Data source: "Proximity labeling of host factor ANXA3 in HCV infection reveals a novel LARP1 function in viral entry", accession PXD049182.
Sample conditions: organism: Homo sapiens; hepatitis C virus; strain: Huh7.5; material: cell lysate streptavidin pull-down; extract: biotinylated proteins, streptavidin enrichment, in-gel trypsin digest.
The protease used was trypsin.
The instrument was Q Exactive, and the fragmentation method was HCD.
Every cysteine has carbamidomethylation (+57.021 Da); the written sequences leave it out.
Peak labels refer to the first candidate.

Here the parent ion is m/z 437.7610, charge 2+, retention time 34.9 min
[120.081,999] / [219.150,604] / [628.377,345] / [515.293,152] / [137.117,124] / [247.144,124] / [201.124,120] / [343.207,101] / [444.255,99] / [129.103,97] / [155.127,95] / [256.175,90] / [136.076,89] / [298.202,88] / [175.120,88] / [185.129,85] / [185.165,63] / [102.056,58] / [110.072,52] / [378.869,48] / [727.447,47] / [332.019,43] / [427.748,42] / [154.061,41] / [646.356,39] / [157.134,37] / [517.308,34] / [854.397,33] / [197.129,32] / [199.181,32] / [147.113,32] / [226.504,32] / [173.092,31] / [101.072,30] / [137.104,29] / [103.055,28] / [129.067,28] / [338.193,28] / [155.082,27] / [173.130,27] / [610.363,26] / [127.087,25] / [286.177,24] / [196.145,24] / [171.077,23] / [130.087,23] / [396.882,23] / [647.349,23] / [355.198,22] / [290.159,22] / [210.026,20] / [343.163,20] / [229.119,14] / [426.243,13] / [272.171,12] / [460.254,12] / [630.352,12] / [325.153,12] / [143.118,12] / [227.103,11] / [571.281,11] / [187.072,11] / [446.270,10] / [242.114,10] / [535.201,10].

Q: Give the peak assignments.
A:
* 120.081 = immonium F
* 137.117 = y(1)-H2O
* 155.082 = internal-AT-H2O
* 155.127 = y(1)
* 157.134 = internal-IA-CO
* 173.092 = internal-AT
* 185.129 = internal-IA
* 219.150 = a(2)
* 247.144 = b(2)
* 256.175 = y(2)
* 286.177 = internal-IAT
* 343.207 = y(3)
* 426.243 = y(4)-H2O
* 444.255 = y(4)
* 515.293 = y(5)
* 610.363 = y(6)-H2O
* 628.377 = y(6)
* 727.447 = y(7)

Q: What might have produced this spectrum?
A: FVIATSTK[+8.0142]
Confidence: secure

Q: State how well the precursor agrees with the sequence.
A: That is an error of +2.7 ppm, since the calculated m/z is 437.7598.

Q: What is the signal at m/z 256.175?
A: The identity of the m/z 256.175 peak is y(2): the last 2 residues (TK), charge 1+.

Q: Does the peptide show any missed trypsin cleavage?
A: No, none.

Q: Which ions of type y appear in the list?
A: y1, y2, y3, y4, y5, y6 and y7.